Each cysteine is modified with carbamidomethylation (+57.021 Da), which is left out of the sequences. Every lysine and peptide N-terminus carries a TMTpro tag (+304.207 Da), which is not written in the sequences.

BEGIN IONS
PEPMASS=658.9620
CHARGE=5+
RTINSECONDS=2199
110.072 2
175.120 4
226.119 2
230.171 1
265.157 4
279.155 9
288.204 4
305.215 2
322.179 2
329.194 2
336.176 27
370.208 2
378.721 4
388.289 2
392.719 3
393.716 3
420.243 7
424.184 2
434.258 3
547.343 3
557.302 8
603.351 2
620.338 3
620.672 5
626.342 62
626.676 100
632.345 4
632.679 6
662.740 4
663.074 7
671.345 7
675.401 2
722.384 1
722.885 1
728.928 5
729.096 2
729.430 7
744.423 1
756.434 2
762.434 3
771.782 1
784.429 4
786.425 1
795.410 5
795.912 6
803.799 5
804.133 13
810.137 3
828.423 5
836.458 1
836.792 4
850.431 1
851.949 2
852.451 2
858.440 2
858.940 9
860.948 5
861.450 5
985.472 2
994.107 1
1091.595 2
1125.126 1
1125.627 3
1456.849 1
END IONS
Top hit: DHNIPQES[Phospho]PKPVKPQGELER
Confidence in the match: fairly high
Close rivals: none
Mods: phosphorylation on S8 | Chemical formula: C123[13C]21H236N33[15N]6O45P | Calculated mass: 3289.7642 Da | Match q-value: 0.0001 | Taxon: Mus musculus
Peaks accounted for:
110.07 immonium H
175.12 y1
279.16 b2²⁺
305.22 cleaved tag
336.18 b3²⁺
392.72 b4²⁺
420.24 b1
557.30 b2
662.74 y12³⁺
663.07 y12³⁺ isotope
671.35 b3
728.93 y10²⁺
729.43 y10²⁺ isotope
756.43 a4
784.43 b4
828.42 y7
836.46 y16³⁺
1456.85 y10

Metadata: The biological source of the sample is Mus musculus. The study tests whether chronic continuous hypoxia (11% oxygen) prevents neurodegeneration in a mouse Parkinson's disease model made by intrastriatal injection of alpha-synuclein preformed fibrils, with alpha-synuclein monomer as the control. Substantia nigra proteomes and phosphoproteomes from four groups (monomer or fibril injection, each under normoxia or hypoxia) were quantified by TMTpro multiplexing. Sample conditions: strain: C57BL/6J; material: substantia nigra; extract: phosphopeptide enrichment (Fe-NTA); method: TMTpro multiplex, Orbitrap LC-MS/MS; mixed conditions: alpha-synuclein monomer or preformed fibril injection, normoxia (21% oxygen) or hypoxia (11% oxygen). Protein cleavage by trypsin. How were the ions fragmented? By HCD.